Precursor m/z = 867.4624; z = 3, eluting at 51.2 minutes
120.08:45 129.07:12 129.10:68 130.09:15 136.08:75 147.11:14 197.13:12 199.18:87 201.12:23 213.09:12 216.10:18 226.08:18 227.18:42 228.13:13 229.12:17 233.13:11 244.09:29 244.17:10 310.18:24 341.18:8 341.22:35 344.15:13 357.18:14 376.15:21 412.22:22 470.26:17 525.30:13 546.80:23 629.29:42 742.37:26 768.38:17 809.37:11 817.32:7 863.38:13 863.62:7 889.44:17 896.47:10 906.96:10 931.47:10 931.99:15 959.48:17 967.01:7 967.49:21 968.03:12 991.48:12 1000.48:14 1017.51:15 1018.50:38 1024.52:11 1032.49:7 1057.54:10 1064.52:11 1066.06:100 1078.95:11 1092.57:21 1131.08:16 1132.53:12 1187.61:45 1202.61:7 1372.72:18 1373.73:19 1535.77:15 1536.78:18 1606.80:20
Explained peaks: 1202.61 is y10, 1372.72 is y12 +GL, 1535.77 is y13 +Y, 967.01 is y18(2+), 1066.06 is y20(2+) +PT, 1187.61 is y22(2+) +NE, 227.18 is b2 +II, 341.22 is b3 +N, 470.26 is b4 +E, 1057.54 is y20-17(2+), 199.18 is a2, 341.18 is PTAA internal, 357.18 is INE internal, 525.30 is PTAAAI internal, 136.08 is imm Y, 1373.73 is y12+i, 1536.78 is y13+i
Match: IINEPTAAAIAYGLDKREGEKN[Deamidated]IL
Match confidence: 60%
Alternatives: none in contention

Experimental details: The origin of the sample is Homo sapiens. These are HCD spectra.